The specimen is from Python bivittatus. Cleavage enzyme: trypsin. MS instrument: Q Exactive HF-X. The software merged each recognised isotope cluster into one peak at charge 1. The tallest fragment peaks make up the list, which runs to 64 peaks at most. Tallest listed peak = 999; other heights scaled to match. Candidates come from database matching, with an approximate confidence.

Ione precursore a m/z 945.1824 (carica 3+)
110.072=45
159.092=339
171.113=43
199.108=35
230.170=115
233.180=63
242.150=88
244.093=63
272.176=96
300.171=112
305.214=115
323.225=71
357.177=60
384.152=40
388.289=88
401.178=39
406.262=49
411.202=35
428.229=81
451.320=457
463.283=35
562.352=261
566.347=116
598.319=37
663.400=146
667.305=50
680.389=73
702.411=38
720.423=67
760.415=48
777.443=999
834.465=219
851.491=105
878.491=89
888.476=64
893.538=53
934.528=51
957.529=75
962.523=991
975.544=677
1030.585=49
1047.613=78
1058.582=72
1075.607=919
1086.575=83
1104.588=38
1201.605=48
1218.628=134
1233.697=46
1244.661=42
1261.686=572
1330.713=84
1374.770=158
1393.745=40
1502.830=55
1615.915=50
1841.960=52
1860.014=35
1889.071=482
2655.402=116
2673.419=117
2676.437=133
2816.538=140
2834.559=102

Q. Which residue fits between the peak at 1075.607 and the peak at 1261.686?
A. Spacing 186.079 -> tryptophan (W), residue mass 186.079.

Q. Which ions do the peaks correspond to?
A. imm(W) = 159.092; int PT-CO = 171.113; int PT = 199.108; int QI = 242.150; int NE = 244.093; int IW-CO = 272.176; int IW = 300.171; whole tag = 305.214; int INE = 357.177; int TGNQ = 401.178; b1 = 406.262; int QIW = 428.229; y1 = 451.320; b2 = 463.283; b3 = 562.352; y2 = 566.347; b4 = 663.400; y3 = 680.389; b5-H2O = 702.411; b5 = 720.423; y4-NH3 = 760.415; y4 = 777.443; b6 = 834.465; y5 = 878.491; a7 = 934.528; y6-H2O = 957.529; b7 = 962.523; y6 = 975.544; a8 = 1047.613; b8-NH3 = 1058.582; b8 = 1075.607; y7-H2O = 1086.575; y7 = 1104.588; y8-NH3 = 1201.605; y8 = 1218.628; a9 = 1233.697; b9-NH3 = 1244.661; b9 = 1261.686; b10 = 1374.770; b11 = 1502.830; b12 = 1615.915; b14-NH3 = 1841.960

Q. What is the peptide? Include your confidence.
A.
  (tmtpro)-TGVTGNQIWLQINEPTPNDK(tmtpro) (0.99)

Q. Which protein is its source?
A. Myomesin-1 (LOC103059929, A0A9F2WCQ1), residues 109 to 128.